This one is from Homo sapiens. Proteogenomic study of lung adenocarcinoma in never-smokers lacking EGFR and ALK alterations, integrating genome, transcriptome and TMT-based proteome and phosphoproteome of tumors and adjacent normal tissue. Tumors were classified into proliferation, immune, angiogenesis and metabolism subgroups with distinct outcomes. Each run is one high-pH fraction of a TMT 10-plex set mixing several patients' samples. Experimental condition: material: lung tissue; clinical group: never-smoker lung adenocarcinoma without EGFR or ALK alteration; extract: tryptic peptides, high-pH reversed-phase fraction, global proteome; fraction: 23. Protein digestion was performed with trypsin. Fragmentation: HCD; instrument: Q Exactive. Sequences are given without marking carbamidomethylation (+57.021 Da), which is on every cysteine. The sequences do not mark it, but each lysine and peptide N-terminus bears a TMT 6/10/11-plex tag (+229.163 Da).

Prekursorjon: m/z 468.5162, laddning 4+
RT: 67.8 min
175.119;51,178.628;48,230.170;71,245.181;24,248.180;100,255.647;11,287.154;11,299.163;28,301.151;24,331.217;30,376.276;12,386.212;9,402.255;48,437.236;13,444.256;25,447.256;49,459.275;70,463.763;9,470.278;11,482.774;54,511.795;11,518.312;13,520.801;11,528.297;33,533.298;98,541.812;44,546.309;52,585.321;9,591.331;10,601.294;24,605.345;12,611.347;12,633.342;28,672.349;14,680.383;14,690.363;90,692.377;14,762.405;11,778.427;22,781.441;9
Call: TAGSSGVTAGRPRPTAR, secure
Modified residues: only the fixed ones | Chemical formula: C74[13C]4H136N27[15N]O25 | Calculated mass: 1870.0336 Da | Precursor mass error: +1.1 ppm | Explained intensity: 67% | Backbone bonds with an ion: 9 of 16 | Protein: Protein-lysine 6-oxidase (LOX, P28300) | Protein positions: 106-122 | Organism: Homo sapiens | Observed mass: 1870.036 Da | Order not shown by the fragments: T8-R13, P14-A16
Ion assignments: 175.119 [y1], 444.256 [y4], 541.812 [y10 2+], 331.217 [b1], 402.255 [b2], 459.275 [b3], 546.309 [b4], 633.342 [b5], 690.363 [b6], 680.383 [y6-NH3], 447.256 [y8-NH3 2+], 482.774 [y9-NH3 2+], 533.298 [y10-NH3 2+], 611.347 [y12-NH3 2+], 762.405 [y16-NH3 2+], 528.297 [b4-H2O], 672.349 [b6-H2O], 518.312 [a4], 605.345 [a5], 386.212 [TAGR internal], 230.170 [tag ion]